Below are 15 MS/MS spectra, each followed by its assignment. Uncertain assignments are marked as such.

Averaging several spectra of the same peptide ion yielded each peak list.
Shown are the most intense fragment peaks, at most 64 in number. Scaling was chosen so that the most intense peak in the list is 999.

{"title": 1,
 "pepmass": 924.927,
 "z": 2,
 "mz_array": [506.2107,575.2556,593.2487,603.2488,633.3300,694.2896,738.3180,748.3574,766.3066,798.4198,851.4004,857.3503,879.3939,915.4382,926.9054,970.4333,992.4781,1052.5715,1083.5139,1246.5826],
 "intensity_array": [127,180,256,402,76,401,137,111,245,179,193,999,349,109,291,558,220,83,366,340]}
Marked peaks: 506.2107 -> y4, 593.2487 -> y5, 694.2896 -> y6, 857.3503 -> y7, 970.4333 -> y8, 1083.5139 -> y9, 1246.5826 -> y10, 603.2488 -> b5, 766.3066 -> b6, 879.3939 -> b7, 992.4781 -> b8, 575.2556 -> a5, 738.3180 -> a6, 851.4004 -> a7
Proposed peptides:
- VMEGWYLIYTSSDER, near certain, 99%
Modifications: none
Chemical formula: C83H121N19O27S
Bonds covered: 7 of 14

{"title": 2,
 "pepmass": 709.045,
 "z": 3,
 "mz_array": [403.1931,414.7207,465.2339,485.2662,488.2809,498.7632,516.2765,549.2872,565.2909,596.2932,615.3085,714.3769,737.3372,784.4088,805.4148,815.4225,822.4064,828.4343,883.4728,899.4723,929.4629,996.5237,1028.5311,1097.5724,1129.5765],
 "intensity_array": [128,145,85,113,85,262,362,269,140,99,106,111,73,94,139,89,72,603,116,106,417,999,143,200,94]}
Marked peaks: 828.4343 -> y8, 414.7207 -> y8++, 899.4723 -> y9, 996.5237 -> y10, 498.7632 -> y10++, 1097.5724 -> y11, 549.2872 -> y11++, 805.4148 -> y17++, 403.1931 -> b4, 516.2765 -> b5, 714.3769 -> b7, 815.4225 -> b8, 929.4629 -> b10, 1028.5311 -> b11, 1129.5765 -> b12, 488.2809 -> a5
Proposed peptides:
- VM[Oxidation]VGLPTTGGVTPAPAAEAELK, very likely, 90%
Modifications: oxidation on M2
Chemical formula: C93H157N23O31S
Bonds covered: 9 of 21

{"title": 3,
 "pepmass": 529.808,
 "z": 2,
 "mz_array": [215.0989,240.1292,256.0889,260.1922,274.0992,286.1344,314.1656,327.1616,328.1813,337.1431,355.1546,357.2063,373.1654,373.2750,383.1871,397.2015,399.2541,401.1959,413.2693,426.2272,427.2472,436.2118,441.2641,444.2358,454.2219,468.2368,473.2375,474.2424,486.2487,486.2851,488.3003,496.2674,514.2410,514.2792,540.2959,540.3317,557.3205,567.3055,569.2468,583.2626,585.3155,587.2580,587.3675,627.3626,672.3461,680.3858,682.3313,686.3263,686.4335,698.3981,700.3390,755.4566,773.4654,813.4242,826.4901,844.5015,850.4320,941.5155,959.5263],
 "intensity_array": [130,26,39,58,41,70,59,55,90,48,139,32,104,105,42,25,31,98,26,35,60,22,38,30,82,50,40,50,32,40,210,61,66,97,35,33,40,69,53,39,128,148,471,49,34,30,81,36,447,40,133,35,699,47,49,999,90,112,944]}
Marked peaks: 260.1922 -> y2, 373.2750 -> y3, 488.3003 -> y4, 587.3675 -> y5, 686.4335 -> y6, 773.4654 -> y7, 844.5015 -> y8, 959.5263 -> y9, 215.0989 -> b2, 286.1344 -> b3, 373.1654 -> b4, 686.3263 -> b7, 755.4566 -> y7-H2O, 826.4901 -> y8-H2O, 941.5155 -> y9-H2O, 355.1546 -> b4-H2O, 454.2219 -> b5-H2O, 256.0889 -> internal DAS-H2O, 274.0992 -> internal DAS, 314.1656 -> internal VVD, 328.1813 -> internal VDL, 357.2063 -> internal ASVV, 401.1959 -> internal SVVD, 427.2472 -> internal VVDL, 441.2641 -> internal VDLI
Proposed peptides:
- VDASVVDLIK, near certain, 99%
Modifications: none
Chemical formula: C47H83N11O16
Bonds covered: 8 of 9

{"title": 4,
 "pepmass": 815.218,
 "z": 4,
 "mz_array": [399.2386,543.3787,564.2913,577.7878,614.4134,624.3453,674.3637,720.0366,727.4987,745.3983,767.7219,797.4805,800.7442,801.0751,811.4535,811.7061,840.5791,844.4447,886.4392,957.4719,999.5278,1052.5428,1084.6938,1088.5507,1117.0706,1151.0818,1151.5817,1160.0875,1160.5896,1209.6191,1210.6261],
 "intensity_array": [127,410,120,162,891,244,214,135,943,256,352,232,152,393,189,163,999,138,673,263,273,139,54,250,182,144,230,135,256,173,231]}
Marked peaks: 543.3787 -> y5, 614.4134 -> y6, 727.4987 -> y7, 840.5791 -> y8, 1052.5428 -> b19++, 1160.0875 -> b22++, 1209.6191 -> b23++, 844.4447 -> b24+++, 1151.0818 -> b22-H2O++, 1151.5817 -> b22-H2O++ isotope, 1160.5896 -> b22++ isotope
Proposed peptides:
- VPMVPVHIWLPEAHVEAPTAGSVILAGILLK, toss-up, 60%
- something unlisted, toss-up, 40%

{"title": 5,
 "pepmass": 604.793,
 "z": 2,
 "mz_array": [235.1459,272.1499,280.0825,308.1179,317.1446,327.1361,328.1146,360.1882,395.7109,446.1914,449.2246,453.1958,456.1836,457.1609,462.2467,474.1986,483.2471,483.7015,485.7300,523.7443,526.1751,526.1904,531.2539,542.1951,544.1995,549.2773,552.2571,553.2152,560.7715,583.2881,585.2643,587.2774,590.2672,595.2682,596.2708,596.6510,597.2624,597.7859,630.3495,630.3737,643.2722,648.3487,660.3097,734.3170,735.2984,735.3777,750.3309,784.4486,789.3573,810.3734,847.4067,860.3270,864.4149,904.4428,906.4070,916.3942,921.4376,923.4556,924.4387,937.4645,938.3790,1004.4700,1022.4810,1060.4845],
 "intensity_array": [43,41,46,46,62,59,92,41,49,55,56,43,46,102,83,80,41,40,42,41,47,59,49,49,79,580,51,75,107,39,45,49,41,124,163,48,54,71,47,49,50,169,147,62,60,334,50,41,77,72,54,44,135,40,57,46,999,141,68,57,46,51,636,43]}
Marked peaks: 462.2467 -> y4, 549.2773 -> y5, 648.3487 -> y6, 735.3777 -> y7, 864.4149 -> y8, 921.4376 -> y9, 1022.4810 -> y10, 474.1986 -> b4, 630.3495 -> y6-H2O, 847.4067 -> y8-NH3, 1004.4700 -> y10-H2O, 327.1361 -> b3-H2O, 456.1836 -> b4-H2O, 446.1914 -> a4, 596.2708 -> p-NH3++
Proposed peptides:
- WTGESVSEVSK, near certain, 99%
Modifications: none
Chemical formula: C52H81N13O20
Bonds covered: 7 of 10

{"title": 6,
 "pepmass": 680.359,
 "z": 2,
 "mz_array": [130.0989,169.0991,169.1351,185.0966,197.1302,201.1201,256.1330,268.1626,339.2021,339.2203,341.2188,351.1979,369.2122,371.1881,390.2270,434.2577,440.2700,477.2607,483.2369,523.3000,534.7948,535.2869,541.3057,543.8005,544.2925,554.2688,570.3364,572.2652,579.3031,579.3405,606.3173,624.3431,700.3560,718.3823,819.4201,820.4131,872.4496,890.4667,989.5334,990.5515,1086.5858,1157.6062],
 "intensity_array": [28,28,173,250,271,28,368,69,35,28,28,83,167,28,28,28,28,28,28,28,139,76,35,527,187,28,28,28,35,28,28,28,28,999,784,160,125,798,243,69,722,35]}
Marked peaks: 390.2270 -> y4, 477.2607 -> y5, 718.3823 -> y8, 819.4201 -> y9, 890.4667 -> y10, 989.5334 -> y11, 1086.5858 -> y12, 543.8005 -> y12++, 1157.6062 -> y13, 579.3031 -> y13++, 371.1881 -> b4, 541.3057 -> b6, 201.1201 -> y2-NH3, 700.3560 -> y8-H2O, 872.4496 -> y10-H2O, 534.7948 -> y12-H2O++, 535.2869 -> y12-NH3++, 185.0966 -> b2-H2O, 256.1330 -> b3-H2O, 523.3000 -> b6-H2O, 624.3431 -> b7-H2O, 169.0991 -> internal AP, 169.1351 -> internal PV-CO, 197.1302 -> internal PV, 268.1626 -> internal APV, 339.2021 -> internal APVA, 369.2122 -> internal TAPV, 544.2925 -> y12++ isotope, 820.4131 -> y9 isotope, 990.5515 -> y11 isotope
Proposed peptides:
- TTAPVATPGSSTAAK, near certain, 99%
Modifications: none
Chemical formula: C57H98N16O22
Bonds covered: 8 of 14

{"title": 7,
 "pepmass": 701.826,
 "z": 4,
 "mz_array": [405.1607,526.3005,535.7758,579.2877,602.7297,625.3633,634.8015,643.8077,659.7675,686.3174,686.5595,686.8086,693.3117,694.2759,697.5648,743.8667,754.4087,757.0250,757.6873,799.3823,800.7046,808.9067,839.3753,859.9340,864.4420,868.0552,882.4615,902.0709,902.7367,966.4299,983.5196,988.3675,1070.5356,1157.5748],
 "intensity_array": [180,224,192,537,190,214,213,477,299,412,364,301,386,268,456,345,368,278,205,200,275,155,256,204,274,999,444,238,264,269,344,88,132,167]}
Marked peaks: 526.3005 -> y4, 625.3633 -> y5, 754.4087 -> y6, 882.4615 -> y8, 983.5196 -> y9, 1070.5356 -> y10, 535.7758 -> y10++, 1157.5748 -> y11, 579.2877 -> y11++, 643.8077 -> y12++, 743.8667 -> y14++, 864.4420 -> y16++, 757.0250 -> y21+++, 800.7046 -> y22+++, 868.0552 -> y24+++, 405.1607 -> b4, 659.7675 -> b12++, 634.8015 -> y12-H2O++, 799.3823 -> y15-NH3++, 694.2759 -> b13-H2O++, 697.5648 -> p-NH3++++
Proposed peptides:
- TTSDMSMDHAIQSLESSTGAEVHLTR, near certain, 99%
Modifications: none
Chemical formula: C113H186N34O45S2
Bonds covered: 13 of 25

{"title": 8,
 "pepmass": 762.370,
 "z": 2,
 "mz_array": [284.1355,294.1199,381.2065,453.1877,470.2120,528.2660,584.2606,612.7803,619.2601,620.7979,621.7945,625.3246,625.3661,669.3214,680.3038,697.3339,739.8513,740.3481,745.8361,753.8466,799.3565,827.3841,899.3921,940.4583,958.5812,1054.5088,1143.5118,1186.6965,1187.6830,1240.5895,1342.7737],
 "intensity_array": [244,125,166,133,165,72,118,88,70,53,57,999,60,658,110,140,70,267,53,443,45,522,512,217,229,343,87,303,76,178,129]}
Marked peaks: 381.2065 -> y3, 528.2660 -> y4, 625.3246 -> y5, 740.3481 -> y6, 827.3841 -> y7, 940.4583 -> y8, 1054.5088 -> y9, 1240.5895 -> y10, 620.7979 -> y10++, 669.3214 -> y11++, 284.1355 -> b2, 470.2120 -> b3, 584.2606 -> b4, 697.3339 -> b5, 899.3921 -> b7, 1143.5118 -> b9, 680.3038 -> b5-NH3, 753.8466 -> p-NH3++
Proposed peptides:
- WPWNLSDPFFSK, near certain, 99%
Modifications: none
Chemical formula: C76H98N16O18
Bonds covered: 9 of 11

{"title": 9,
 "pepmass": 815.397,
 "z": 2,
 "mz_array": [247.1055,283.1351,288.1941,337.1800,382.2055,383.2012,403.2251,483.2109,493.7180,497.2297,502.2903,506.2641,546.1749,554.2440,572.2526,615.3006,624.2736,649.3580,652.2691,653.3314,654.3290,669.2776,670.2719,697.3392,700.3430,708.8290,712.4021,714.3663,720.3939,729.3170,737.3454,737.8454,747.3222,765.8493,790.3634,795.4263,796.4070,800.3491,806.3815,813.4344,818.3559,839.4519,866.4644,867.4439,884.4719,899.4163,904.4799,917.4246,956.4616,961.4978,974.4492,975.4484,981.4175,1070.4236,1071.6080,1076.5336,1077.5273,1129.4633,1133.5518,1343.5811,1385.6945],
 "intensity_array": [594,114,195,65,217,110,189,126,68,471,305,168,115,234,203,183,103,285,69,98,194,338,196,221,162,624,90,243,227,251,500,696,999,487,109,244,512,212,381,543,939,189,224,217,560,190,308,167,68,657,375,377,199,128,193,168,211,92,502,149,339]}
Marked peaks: 288.1941 -> y2, 403.2251 -> y3, 502.2903 -> y4, 649.3580 -> y5, 720.3939 -> y6, 904.4799 -> y8, 961.4978 -> y9, 1076.5336 -> y10, 1133.5518 -> y11, 708.8290 -> y14++, 737.3454 -> y15++, 765.8493 -> y16++, 382.2055 -> b5, 497.2297 -> b6, 554.2440 -> b7, 669.2776 -> b8, 981.4175 -> b12, 806.3815 -> p-H2O++, 283.1351 -> internal GGPA, 670.2719 -> b8 isotope, 737.8454 -> y15++ isotope, 1077.5273 -> y10 isotope
Proposed peptides:
- VGGPADGDGPSAFVDLR, near certain, 99%
Modifications: none
Chemical formula: C70H108N20O25
Bonds covered: 13 of 16

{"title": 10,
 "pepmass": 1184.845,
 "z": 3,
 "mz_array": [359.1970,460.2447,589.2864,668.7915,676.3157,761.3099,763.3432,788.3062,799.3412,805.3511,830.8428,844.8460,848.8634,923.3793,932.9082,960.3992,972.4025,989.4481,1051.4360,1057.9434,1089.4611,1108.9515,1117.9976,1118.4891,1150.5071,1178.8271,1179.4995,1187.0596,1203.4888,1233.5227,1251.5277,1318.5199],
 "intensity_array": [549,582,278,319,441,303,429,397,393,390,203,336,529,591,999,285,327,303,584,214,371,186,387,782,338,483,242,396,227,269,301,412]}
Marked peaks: 359.1970 -> y3, 460.2447 -> y4, 589.2864 -> y5, 676.3157 -> y6, 763.3432 -> y7, 923.3793 -> y8, 1051.4360 -> y9, 1150.5071 -> y10, 668.7915 -> y11++, 805.3511 -> y13++, 848.8634 -> y14++, 932.9082 -> y16++, 989.4481 -> y17++, 1117.9976 -> y19++, 761.3099 -> b6, 960.3992 -> b8, 1089.4611 -> b9, 1203.4888 -> b11, 1318.5199 -> b12, 1178.8271 -> p-H2O+++, 1118.4891 -> y19++ isotope
Proposed peptides:
- YPQEGWAQEGGDPC[Carbamidomethyl]LPASWSWVQC[Carbamidomethyl]SSETSPR, near certain, 98%
Modifications: carbamidomethylation on C14 and carbamidomethylation on C24
Chemical formula: C154H218N42O52S2
Bonds covered: 18 of 30

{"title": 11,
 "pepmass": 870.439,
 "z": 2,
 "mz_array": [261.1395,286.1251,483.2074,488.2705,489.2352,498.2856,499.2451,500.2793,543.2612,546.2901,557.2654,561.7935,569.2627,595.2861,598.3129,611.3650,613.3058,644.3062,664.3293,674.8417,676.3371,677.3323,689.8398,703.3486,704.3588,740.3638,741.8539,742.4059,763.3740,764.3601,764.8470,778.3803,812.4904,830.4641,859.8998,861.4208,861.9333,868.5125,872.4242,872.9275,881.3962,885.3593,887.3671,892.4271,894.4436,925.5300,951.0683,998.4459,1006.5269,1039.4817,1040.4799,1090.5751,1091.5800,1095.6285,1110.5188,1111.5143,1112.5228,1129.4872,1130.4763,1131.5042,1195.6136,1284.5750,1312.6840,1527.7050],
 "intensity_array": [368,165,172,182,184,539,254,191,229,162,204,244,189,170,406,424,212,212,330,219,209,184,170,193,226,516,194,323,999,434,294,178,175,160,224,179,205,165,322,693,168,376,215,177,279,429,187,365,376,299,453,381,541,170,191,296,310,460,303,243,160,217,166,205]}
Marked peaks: 261.1395 -> y2, 489.2352 -> y4, 885.3593 -> y8, 998.4459 -> y9, 1129.4872 -> y10, 1527.7050 -> y14, 764.3601 -> y14++, 498.2856 -> b5, 611.3650 -> b6, 742.4059 -> b7, 674.8417 -> b13++, 740.3638 -> b14++, 861.4208 -> p-H2O++, 861.9333 -> p-NH3++, 1130.4763 -> y10 isotope
Proposed peptides:
- VIIGDIMIDHSGPMLE, near certain, 99%
Modifications: none
Chemical formula: C76H126N18O24S2
Bonds covered: 8 of 15

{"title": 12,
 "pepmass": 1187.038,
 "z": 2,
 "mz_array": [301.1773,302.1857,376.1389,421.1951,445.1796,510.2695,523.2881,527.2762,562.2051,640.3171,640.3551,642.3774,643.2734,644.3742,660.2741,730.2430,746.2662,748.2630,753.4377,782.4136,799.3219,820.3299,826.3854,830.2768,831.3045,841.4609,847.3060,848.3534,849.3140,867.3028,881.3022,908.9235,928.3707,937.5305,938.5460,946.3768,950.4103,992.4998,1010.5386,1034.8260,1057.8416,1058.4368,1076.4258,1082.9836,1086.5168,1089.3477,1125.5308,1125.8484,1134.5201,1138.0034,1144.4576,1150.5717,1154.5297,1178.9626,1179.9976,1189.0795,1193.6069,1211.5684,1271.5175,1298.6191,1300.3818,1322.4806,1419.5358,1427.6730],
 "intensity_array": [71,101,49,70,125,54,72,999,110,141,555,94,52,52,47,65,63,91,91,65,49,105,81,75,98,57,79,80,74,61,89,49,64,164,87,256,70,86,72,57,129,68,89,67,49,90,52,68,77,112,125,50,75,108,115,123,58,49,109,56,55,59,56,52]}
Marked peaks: 301.1773 -> y3, 527.2762 -> y5, 640.3551 -> y6, 753.4377 -> y7, 937.5305 -> y9, 1298.6191 -> y12, 1427.6730 -> y13, 445.1796 -> b4, 746.2662 -> b7, 847.3060 -> b8, 946.3768 -> b9, 1322.4806 -> b12, 830.2768 -> b8-NH3, 928.3707 -> b9-H2O, 938.5460 -> y9 isotope
Proposed peptides:
- VNC[Carbamidomethyl]ADGETVEC[Carbamidomethyl]SNPSLLPEPGK, near certain, 99%
Modifications: carbamidomethylation on C3 and carbamidomethylation on C11
Chemical formula: C97H157N27O38S2
Bonds covered: 11 of 21

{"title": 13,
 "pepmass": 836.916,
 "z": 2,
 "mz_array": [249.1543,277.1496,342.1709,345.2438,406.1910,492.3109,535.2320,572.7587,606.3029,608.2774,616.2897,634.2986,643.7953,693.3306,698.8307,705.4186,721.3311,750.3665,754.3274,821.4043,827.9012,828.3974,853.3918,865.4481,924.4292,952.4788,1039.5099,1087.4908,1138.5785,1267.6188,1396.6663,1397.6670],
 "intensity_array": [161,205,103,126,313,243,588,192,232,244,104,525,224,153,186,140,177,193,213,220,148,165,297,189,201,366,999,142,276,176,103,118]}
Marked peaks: 345.2438 -> y3, 492.3109 -> y4, 705.4186 -> y6, 865.4481 -> y7, 952.4788 -> y8, 1039.5099 -> y9, 1138.5785 -> y10, 1267.6188 -> y11, 1396.6663 -> y12, 698.8307 -> y12++, 277.1496 -> b2, 406.1910 -> b3, 535.2320 -> b4, 634.2986 -> b5, 721.3311 -> b6, 616.2897 -> b5-H2O, 249.1543 -> a2, 606.3029 -> a5, 693.3306 -> a6, 827.9012 -> p-H2O++, 828.3974 -> p-NH3++, 1397.6670 -> y12 isotope
Proposed peptides:
- YLEEVSSC[Carbamidomethyl]NVFVVK, near certain, 99%
Modifications: carbamidomethylation on C8
Chemical formula: C75H117N17O24S
Bonds covered: 9 of 13

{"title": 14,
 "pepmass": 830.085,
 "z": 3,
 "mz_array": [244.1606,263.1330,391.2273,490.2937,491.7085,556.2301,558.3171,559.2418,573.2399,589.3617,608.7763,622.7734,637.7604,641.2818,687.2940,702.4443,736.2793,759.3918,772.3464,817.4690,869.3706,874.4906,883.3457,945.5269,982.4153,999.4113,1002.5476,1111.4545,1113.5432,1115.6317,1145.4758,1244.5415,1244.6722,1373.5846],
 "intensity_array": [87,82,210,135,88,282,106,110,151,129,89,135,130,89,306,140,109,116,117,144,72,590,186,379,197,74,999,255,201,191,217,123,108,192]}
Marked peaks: 244.1606 -> y2, 391.2273 -> y3, 490.2937 -> y4, 589.3617 -> y5, 702.4443 -> y6, 817.4690 -> y7, 874.4906 -> y8, 945.5269 -> y9, 1002.5476 -> y10, 1115.6317 -> y11, 558.3171 -> y11++, 1244.6722 -> y12, 1113.5432 -> y21++, 263.1330 -> b2, 869.3706 -> b8, 1145.4758 -> b10, 573.2399 -> b10++, 1244.5415 -> b11, 622.7734 -> b11++, 1373.5846 -> b12, 687.2940 -> b12++, 772.3464 -> b14++
Proposed peptides:
- VYPEGHGEEFVEIGAGDLVVFPK, near certain, 99%
Modifications: none
Chemical formula: C116H170N26O35
Bonds covered: 14 of 22

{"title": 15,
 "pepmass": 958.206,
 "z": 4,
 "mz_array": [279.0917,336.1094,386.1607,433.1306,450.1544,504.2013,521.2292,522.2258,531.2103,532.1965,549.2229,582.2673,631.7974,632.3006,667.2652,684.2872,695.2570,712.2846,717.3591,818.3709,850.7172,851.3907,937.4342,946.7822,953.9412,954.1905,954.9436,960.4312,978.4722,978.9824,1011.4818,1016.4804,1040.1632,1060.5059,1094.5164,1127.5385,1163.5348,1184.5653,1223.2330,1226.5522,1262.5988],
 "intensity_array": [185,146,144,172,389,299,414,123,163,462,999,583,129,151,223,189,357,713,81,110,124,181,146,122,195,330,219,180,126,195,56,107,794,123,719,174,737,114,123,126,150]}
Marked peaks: 717.3591 -> y5, 937.4342 -> y7, 1163.5348 -> y9, 582.2673 -> y9++, 1262.5988 -> y10, 631.7974 -> y10++, 1040.1632 -> y26+++, 1094.5164 -> y27+++, 1127.5385 -> y28+++, 279.0917 -> b2, 336.1094 -> b3, 450.1544 -> b4, 549.2229 -> b5, 712.2846 -> b6, 433.1306 -> b4-NH3, 531.2103 -> b5-H2O, 532.1965 -> b5-NH3, 695.2570 -> b6-NH3, 1226.5522 -> b21-NH3++, 521.2292 -> a5, 684.2872 -> a6, 953.9412 -> p-NH3++++, 386.1607 -> internal DGNV, 522.2258 -> a5 isotope, 632.3006 -> y10++ isotope, 954.1905 -> p-NH3++++ isotope
Proposed peptides:
- YDGNVYPALYEEAWKDPLNETVVPEGYHEYLR, very likely, 90%
Modifications: none
Chemical formula: C177H249N41O55
Bonds covered: 9 of 31

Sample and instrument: The sample was obtained from Zea mays. Peptide fragmentation: CID.